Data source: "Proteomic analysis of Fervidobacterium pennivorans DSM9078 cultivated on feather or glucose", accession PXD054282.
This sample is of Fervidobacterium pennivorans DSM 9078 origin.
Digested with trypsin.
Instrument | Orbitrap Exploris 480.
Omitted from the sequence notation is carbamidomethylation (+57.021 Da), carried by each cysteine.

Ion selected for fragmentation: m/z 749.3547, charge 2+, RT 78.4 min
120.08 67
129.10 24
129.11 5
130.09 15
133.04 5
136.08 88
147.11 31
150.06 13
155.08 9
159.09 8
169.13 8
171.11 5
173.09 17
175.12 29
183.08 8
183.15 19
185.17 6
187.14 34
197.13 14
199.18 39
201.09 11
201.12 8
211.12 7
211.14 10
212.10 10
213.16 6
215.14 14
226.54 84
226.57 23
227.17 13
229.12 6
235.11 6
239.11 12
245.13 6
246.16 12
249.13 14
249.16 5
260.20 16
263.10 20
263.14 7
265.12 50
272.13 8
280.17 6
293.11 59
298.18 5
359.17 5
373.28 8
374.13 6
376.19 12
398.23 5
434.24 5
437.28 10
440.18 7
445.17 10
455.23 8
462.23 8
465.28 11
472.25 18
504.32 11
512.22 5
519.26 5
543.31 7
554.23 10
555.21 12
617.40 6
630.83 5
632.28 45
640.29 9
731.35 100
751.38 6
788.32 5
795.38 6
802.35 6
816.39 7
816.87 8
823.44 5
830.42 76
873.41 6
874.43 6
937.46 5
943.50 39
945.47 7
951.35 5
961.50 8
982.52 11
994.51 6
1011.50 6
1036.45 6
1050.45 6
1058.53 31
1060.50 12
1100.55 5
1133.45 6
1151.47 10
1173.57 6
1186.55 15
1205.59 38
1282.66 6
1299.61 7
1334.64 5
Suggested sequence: YEFDLVVCPEAR
Probability: 0.99
Other contenders: none
Modified residues: only the fixed ones | Explained intensity: 51% | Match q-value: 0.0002 | Protein: Adenine phosphoribosyltransferase (apt, H9UDI3) | Position in protein: 47-58 | Taxon: Fervidobacterium pennivorans | Observed mass: 1496.695 Da | Order not fixed by the main ion series: P9-E10
Labelled peaks:
- 120.08: immonium F
- 129.11: immonium R
- 133.04: immonium C(cam)
- 136.08: immonium Y
- 173.09: internal EA-CO
- 175.12: y1
- 183.08: internal EA-H2O
- 185.17: internal LV-CO
- 201.09: internal EA
- 201.12: internal DL-CO
- 213.16: internal LV
- 229.12: internal DL
- 235.11: internal FD-CO
- 246.16: y2
- 263.10: internal FD
- 265.12: a2
- 293.11: b2
- 359.17: internal VVC
- 376.19: internal FDL
- 440.18: b3
- 455.23: y4-NH3
- 472.25: y4
- 555.21: b4
- 632.28: y5
- 731.35: y6
- 830.42: y7
- 943.50: y8
- 1058.53: y9
- 1205.59: y10
- 1334.64: y11